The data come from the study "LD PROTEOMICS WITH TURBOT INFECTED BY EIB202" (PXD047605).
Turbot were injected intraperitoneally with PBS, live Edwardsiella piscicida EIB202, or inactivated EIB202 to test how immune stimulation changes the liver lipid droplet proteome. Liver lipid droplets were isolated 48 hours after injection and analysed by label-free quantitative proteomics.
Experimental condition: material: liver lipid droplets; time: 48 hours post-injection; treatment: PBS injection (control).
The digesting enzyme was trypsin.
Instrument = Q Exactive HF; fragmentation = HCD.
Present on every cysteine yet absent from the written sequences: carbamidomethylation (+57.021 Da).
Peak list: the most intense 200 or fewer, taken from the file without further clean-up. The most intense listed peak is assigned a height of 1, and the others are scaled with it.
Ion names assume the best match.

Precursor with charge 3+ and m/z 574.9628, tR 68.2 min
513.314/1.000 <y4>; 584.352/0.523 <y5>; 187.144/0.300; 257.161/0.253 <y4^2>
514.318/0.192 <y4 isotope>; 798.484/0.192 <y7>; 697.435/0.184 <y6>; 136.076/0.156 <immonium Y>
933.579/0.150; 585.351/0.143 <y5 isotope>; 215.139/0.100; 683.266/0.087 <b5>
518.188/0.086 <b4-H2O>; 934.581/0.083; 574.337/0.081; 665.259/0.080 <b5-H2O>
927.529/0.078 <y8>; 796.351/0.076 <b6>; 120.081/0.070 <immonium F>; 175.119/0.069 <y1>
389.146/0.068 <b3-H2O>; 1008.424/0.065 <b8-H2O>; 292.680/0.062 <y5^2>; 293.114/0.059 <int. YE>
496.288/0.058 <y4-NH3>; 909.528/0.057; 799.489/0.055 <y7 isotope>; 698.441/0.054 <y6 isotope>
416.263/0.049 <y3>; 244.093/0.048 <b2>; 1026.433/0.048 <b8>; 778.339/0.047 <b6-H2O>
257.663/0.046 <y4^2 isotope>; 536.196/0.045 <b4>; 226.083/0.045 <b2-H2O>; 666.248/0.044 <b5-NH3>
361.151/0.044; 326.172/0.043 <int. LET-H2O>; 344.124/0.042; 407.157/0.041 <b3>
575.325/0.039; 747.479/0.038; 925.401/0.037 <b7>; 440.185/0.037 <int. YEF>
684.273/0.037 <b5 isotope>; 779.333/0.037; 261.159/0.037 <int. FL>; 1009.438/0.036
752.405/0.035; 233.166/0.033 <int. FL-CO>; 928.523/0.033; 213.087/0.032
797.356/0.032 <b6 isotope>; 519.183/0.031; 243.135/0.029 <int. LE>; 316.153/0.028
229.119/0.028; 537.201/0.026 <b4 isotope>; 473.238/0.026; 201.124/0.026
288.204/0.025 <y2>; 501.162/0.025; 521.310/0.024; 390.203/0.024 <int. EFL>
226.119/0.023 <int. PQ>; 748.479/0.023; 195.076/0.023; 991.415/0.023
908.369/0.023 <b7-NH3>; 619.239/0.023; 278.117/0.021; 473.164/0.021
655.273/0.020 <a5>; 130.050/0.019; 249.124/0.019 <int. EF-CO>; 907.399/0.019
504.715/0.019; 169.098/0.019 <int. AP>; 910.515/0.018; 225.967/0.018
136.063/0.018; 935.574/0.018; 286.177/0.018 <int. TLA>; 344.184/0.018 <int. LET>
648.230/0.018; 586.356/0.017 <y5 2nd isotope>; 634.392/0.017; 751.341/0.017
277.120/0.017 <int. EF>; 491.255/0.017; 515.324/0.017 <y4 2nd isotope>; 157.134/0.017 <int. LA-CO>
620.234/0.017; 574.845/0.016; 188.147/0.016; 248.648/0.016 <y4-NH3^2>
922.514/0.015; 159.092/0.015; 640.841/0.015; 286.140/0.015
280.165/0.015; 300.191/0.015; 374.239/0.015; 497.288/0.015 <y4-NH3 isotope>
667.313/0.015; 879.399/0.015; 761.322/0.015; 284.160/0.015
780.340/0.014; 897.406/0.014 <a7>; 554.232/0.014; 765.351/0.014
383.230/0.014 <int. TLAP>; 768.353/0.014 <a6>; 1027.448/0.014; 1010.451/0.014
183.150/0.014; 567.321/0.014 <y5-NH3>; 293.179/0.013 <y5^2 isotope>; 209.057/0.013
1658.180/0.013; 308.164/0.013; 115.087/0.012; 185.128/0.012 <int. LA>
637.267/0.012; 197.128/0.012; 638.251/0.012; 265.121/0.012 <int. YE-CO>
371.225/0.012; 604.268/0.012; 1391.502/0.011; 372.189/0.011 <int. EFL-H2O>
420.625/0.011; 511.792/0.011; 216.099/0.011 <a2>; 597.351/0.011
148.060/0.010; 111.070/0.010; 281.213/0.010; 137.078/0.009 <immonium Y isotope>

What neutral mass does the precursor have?
It is 1721.867 Da, since (m/z − 1.00728) × 3 gives that value.

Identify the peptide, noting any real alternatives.
1. ENYEFLETLAPQLR (firm, 99%)
Likely co-fragmented peptide: TISVILFLNK (2+), giving 215.139 [b2] | 374.239 [y3] | 521.310 [y4] | 634.392 [y5] | 747.479 [y6] | 933.579 [y8]